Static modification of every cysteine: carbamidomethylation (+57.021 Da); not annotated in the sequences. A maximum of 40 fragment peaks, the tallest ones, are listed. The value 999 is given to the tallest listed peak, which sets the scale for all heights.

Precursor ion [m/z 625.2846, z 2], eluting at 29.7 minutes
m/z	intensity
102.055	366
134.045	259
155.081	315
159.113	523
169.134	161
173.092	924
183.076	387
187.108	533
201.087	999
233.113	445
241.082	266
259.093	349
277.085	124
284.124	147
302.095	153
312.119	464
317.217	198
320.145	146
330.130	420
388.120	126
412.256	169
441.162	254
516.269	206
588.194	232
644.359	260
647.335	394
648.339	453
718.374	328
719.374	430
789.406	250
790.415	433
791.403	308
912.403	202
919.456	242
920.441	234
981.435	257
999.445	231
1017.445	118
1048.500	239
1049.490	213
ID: EAEEM(+15.99)KPVSVD
Est. probability: 99%
Mods: oxidation on M5
Chemical formula: C51H84N12O22S
Explained intensity: 68%
Backbone bonds with an ion: 8 of 10
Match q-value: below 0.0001
Neutral mass: 1248.555 Da
Order not fixed by the main ion series: E1-A2, P7-V8
Annotation: a1 (102.055); y1 (134.045); VS-CO internal (159.113); a2 (173.092); b2-H2O (183.076); VS internal (187.108); b2 (201.087); y2 (233.113); EE-H2O internal (241.082); EE internal (259.093); EM(+15.99) internal (277.085); b3-H2O (312.119); y3 (320.145); b3 (330.130); KPVS internal (412.256); b4-H2O (441.162); y5 (516.269); b5-H2O (588.194); y6 (644.359); y7 (791.403); b8-H2O (912.403); y8 (920.441); b9-H2O (999.445); b9 (1017.445); y9 (1049.490)

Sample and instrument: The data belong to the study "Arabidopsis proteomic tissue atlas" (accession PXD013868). This sample is of Arabidopsis thaliana origin. Sample conditions: strain: Columbia-0; genotype: wild type. Peptides were generated by digestion with trypsin. Fragmentation was carried out by HCD, with Q Exactive HF as the instrument.